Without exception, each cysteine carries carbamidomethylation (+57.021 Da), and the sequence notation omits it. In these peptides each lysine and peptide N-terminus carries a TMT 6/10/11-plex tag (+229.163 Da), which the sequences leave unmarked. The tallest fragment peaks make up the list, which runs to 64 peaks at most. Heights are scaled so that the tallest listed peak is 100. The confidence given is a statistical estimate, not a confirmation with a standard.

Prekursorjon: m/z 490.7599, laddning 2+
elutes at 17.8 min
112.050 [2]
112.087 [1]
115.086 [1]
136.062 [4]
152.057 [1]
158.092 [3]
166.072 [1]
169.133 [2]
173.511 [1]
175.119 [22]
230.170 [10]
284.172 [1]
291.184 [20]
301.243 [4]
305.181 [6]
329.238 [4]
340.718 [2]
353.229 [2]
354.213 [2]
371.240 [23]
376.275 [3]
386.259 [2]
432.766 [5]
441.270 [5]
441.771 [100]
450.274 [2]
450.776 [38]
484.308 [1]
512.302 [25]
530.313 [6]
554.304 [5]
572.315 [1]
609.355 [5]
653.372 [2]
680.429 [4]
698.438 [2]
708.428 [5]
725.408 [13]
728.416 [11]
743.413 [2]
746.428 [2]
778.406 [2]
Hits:
#1 VGGS(+79.97)PVR [0.98]
Elemental formula: C36[13C]4H71N11[15N]O14P; Calculated mass: 979.5055 Da; Share of listed intensity explained: 60%; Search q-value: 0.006; From protein: Protein phosphatase 1 regulatory subunit 16A (PPP1R16A, Q96I34); Measured neutral mass: 979.505 Da; Order not shown by the fragments: G3-S4, P5-V6
What each peak is:
| m/z | ion |
|---|---|
| 112.087 | Imm-R-NH3 |
| 158.092 | y1-NH3 |
| 175.119 | y1 |
| 230.170 | intact tag |
| 301.243 | a1 |
| 329.238 | b1 |
| 353.229 | y3-H2O |
| 354.213 | y3-NH3 |
| 371.240 | y3 |
| 386.259 | b2 |
| 441.771 | p-H3PO4²⁺ |
| 512.302 | b4-H3PO4 |
| 554.304 | y6-H3PO4 |
| 609.355 | b5-H3PO4 |
| 708.428 | b6-H3PO4 |

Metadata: This sample is of Homo sapiens origin. Sample conditions: material: pituitary tumour tissue; clinical group: non-functioning pituitary tumour; extract: TiO2 phosphopeptide enrichment; tmt channels: non-invasive/non-recurrent (126), invasive (127, 129), recurrent (130); fraction: bRPLC fraction 10. The proteins underwent trypsin digestion. The spectra come from LTQ Orbitrap, and fragmentation was by HCD.